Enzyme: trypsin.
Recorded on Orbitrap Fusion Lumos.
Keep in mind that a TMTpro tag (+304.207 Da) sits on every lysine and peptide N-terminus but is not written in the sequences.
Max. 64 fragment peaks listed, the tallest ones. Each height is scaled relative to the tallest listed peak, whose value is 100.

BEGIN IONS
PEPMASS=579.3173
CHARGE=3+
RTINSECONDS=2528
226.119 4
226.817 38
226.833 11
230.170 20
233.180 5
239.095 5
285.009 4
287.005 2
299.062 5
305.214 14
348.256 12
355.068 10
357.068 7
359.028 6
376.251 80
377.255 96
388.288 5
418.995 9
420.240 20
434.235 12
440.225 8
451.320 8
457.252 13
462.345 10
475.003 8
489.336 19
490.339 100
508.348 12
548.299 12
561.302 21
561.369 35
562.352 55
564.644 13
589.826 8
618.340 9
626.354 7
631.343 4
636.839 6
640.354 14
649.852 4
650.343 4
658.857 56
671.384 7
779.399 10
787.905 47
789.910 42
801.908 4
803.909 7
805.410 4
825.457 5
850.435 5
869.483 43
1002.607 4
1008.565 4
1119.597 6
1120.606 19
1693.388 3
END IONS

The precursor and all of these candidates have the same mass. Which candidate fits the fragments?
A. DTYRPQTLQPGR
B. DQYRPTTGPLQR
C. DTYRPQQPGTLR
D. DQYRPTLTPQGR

D.

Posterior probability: 0.99
Peak annotations: 457.252 (y4), 671.384 (y6), 869.483 (y8), 658.857 (y11(2+)), 420.240 (b1), 548.299 (b2), 434.235 (b4(2+)), 589.826 (b7(2+)), 640.354 (b8(2+)), 440.225 (y4-NH3), 1008.565 (y9-NH3), 649.852 (y11-H2O(2+)), 650.343 (y11-NH3(2+)), 850.435 (b4-NH3), 631.343 (b8-H2O(2+)), 305.214 (tag ion)